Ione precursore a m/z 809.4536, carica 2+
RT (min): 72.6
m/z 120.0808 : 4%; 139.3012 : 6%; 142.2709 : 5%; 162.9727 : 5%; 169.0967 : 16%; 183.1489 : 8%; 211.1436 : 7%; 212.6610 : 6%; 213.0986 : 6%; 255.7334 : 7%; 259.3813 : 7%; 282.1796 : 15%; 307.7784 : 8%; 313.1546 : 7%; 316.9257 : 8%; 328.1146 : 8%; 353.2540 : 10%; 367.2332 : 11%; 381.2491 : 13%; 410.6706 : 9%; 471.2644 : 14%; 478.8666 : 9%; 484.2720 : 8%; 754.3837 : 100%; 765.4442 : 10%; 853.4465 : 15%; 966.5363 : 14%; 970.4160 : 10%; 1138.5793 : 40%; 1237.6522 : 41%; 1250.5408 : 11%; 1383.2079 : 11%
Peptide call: LPAVVGDLVPGEPAQR (0.99)
PTMs: none
Theoretical neutral mass: 1616.8886 Da
Error: +2.5 ppm
Matched intensity: 70%
Bonds covered: 8 of 15
Protein's organism: Candidatus Thiodictyon
Neutral mass: 1616.893 Da
Residues the ladder does not order: L1-P2, G6-D7, P10-E12, P13-R16
Matched peaks: int. PA 169.0967 | a2+ 183.1489 | b2+ 211.1436 | b3+ 282.1796 | a4+ 353.2540 | int. PAVV 367.2332 | b4+ 381.2491 | y4+ 471.2644 | y7+ 754.3837 | b8+ 765.4442 | y8+ 853.4465 | y9+ 966.5363 | y11+ 1138.5793 | y12+ 1237.6522

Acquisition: The sample originates from Candidatus Thiodictyon syntrophicum str. Cad16. Sample details: strain: Cad16T; genome: GCA_002813775.1; material: cells from in situ dialysis bag culture; medium: autotrophic Pfennig's medium II; setting: Lake Cadagno chemocline, in situ. The enzyme used for digestion was trypsin. Spectra were acquired by HCD fragmentation; the instrument was Q Exactive.